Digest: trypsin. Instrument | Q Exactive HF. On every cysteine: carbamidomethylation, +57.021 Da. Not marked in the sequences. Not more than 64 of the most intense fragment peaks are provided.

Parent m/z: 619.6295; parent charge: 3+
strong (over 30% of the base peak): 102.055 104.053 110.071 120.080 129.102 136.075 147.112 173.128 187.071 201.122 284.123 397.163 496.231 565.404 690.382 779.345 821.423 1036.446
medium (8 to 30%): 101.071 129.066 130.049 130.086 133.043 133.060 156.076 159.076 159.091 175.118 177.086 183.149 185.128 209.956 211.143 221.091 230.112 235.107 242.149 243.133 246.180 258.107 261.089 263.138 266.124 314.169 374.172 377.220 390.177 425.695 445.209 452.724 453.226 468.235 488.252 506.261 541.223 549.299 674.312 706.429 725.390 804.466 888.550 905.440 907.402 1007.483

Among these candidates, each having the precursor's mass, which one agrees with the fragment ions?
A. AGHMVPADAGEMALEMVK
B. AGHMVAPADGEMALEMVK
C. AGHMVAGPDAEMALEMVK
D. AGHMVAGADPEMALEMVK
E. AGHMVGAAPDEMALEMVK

(A)

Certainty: confident
Peaks accounted for: y1 at 147.11; y2 at 246.18; y3 at 377.22; y4 at 506.26; y6 at 690.38; y7 at 821.42; y9 at 1007.48; b2 at 129.07; b3 at 266.12; b4 at 397.16; b5 at 496.23; b8 at 779.35; b8 2+ at 390.18; b9 2+ at 425.70; b10 at 907.40; b11 at 1036.45; y1-H2O at 129.10; y1-NH3 at 130.09; y4-H2O at 488.25; a2 at 101.07; a5 at 468.24; internal AD-CO at 159.08; internal AL at 185.13; internal AD at 187.07; internal LE at 243.13; internal ADA at 258.11; internal EM at 261.09; internal PAD at 284.12; internal ALE at 314.17; internal LEM at 374.17; internal EMAL at 445.21; internal PADAGE at 541.22; imm E at 102.06; imm M at 104.05; imm H at 110.07